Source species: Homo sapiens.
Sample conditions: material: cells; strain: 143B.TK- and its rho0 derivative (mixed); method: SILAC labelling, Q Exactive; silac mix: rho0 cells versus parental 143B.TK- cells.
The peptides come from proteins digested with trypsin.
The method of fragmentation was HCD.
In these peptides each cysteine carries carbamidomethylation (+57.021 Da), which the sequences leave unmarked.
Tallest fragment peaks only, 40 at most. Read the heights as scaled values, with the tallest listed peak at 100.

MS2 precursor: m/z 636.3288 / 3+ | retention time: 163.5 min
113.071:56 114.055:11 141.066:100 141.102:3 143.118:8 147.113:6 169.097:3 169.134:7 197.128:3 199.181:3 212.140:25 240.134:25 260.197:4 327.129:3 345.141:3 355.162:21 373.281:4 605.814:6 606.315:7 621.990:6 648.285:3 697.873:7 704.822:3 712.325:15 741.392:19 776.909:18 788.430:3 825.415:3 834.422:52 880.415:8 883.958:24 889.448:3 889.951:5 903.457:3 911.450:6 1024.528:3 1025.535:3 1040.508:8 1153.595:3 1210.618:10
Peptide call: (carb)-PVDASALGLHDYHDIIK
ID confidence: secure, 99%
Modified residues: carbamylation on the N-terminus
Calculated monoisotopic mass: 1905.9585 Da
Error: +3.2 ppm
Intensity explained: 81%
Cleavages seen: 13 of 16
Protein: Bromodomain-containing protein 2 (BRD2, P25440)
Location: 375-391
Species: Homo sapiens
Order not fixed by the main ion series: A6-L7, Y12-D14
Identified fragments:
a1 113.071
b1 141.066
y1 147.113
a2 212.140
b2 240.134
y2 260.197
internal-DASA 345.141
b3 355.162
y3 373.281
y10(2+) 605.814
y10(2+) isotope 606.315
y12(2+) 697.873
y13(2+) 741.392
y14(2+) 776.909
y6 788.430
y15-H2O(2+) 825.415
y15(2+) 834.422
y16(2+) 883.958
y7 903.457
y8 1040.508
y9 1153.595
y10 1210.618